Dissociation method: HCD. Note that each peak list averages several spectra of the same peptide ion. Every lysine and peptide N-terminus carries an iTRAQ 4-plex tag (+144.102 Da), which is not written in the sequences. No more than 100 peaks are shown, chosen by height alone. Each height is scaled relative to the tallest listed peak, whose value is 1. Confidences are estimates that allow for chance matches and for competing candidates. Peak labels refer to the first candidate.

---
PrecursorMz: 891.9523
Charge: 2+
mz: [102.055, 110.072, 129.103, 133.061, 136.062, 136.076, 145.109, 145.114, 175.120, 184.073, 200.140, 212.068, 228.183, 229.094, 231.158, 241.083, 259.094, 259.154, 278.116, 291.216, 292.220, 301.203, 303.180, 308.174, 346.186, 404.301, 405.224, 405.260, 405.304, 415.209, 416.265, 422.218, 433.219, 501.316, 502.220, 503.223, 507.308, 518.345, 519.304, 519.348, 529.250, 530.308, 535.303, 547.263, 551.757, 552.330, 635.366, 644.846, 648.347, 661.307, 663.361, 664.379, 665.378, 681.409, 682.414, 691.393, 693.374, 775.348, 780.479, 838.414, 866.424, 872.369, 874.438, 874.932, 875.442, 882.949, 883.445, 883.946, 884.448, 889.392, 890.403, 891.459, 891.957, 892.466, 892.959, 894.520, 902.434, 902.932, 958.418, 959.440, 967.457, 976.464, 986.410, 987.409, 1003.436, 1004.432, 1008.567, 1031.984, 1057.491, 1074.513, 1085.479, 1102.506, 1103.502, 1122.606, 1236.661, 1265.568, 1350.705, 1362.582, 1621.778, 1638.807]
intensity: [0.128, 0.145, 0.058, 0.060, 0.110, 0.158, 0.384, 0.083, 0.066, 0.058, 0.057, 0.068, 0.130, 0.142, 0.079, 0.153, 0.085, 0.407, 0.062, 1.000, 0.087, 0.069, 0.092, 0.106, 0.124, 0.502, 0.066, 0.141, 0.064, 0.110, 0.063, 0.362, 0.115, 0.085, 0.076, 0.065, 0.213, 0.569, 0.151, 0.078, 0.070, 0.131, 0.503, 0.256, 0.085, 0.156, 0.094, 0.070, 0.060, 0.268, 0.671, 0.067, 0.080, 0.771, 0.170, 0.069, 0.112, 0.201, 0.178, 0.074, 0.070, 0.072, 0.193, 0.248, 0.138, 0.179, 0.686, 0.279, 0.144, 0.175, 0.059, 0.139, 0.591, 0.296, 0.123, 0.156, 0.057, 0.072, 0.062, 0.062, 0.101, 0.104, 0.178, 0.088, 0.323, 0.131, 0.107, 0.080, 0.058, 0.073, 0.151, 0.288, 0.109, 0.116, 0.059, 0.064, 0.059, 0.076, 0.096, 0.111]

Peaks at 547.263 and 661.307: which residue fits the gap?
The spacing comes out at 114.044. That corresponds to asparagine (N), residue mass 114.043.

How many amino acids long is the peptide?
Its length is 13 residues.

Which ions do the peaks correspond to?
136.076,Imm-Y
145.109,whole tag
229.094,int NN
231.158,a1
259.154,b1
278.116,int YN
291.216,y1
292.220,y1 isotope
346.186,b2
404.301,y2
405.224,a3
405.304,y2 isotope
415.209,b3-H2O
433.219,b3
501.316,y3-NH3
518.345,y3
519.348,y3 isotope
529.250,b4-H2O
547.263,b4
661.307,b5
664.379,y4-NH3
681.409,y4
682.414,y4 isotope
775.348,b6
780.479,y5
872.369,b7-NH3
882.949,p-H2O++
883.445,p-NH3++
883.946,p-NH3++ isotope
884.448,p-NH3++ 2nd isotope
889.392,b7
890.403,b7 isotope
891.957,p++
892.466,p++ isotope
892.959,p++ 2nd isotope
894.520,y6
986.410,b8-NH3
987.409,b8-NH3 isotope
1003.436,b8
1004.432,b8 isotope
1008.567,y7
1074.513,a9
1085.479,b9-NH3
1102.506,b9
1103.502,b9 isotope
1122.606,y8
1236.661,y9
1265.568,b10
1350.705,y10
1362.582,b11-NH3

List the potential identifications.
NSSNNNNNVYNLK (confidence 99%)

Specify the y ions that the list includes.
y1, y2, y3, y4, y5, y6, y7, y8, y9 and y10.

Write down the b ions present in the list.
b1, b2, b3, b4, b5, b6, b7, b8, b9 and b10.